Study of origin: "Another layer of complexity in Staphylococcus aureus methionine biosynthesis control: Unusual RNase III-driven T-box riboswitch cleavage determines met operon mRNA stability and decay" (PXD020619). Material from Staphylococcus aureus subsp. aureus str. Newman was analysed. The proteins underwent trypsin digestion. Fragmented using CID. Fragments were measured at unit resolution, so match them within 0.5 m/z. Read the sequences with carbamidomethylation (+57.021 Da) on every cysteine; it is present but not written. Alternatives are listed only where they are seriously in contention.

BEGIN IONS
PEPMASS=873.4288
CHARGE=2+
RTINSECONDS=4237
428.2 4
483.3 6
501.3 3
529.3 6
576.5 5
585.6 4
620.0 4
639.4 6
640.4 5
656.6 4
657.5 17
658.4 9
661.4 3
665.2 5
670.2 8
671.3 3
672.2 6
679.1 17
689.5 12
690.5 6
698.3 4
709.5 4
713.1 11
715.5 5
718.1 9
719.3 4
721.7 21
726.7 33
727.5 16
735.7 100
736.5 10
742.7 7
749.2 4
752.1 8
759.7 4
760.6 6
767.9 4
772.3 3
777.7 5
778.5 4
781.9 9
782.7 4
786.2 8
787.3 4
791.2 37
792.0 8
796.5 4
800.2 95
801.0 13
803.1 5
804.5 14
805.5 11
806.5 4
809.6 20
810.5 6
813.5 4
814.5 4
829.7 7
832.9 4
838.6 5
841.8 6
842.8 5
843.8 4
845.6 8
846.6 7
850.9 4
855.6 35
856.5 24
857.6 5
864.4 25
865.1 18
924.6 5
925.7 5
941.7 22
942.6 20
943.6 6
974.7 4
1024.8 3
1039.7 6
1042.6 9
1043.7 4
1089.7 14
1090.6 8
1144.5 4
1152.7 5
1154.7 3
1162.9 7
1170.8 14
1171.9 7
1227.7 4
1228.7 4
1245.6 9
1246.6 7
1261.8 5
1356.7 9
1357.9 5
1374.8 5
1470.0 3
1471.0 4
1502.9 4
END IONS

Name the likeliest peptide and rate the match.
* KDKEGVFHTQWIEE: firm, 99%

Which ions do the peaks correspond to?
483.3 = b4-H2O, 576.5 = y4, 639.4 = b6-H2O, 657.5 = b6, 658.4 = b6 13C, 679.1 = b11++ or y11-H2O++, 726.7 = b12-H2O++, 735.7 = b12++, 752.1 = y12++, 791.2 = b13-H2O++, 800.2 = b13++, 804.5 = b7, 809.6 = y13++, 864.4 = prec-H2O++, 941.7 = b8, 942.6 = y7, 943.6 = y7 13C, 1042.6 = b9, 1043.7 = b9 13C, 1089.7 = y8, 1090.6 = y8 13C, 1152.7 = b10-H2O, 1170.8 = b10, 1171.9 = b10 13C, 1227.7 = y10-H2O, 1245.6 = y10, 1246.6 = y10 13C, 1356.7 = b11 or y11-H2O, 1374.8 = y11, 1470.0 = b12, 1502.9 = y12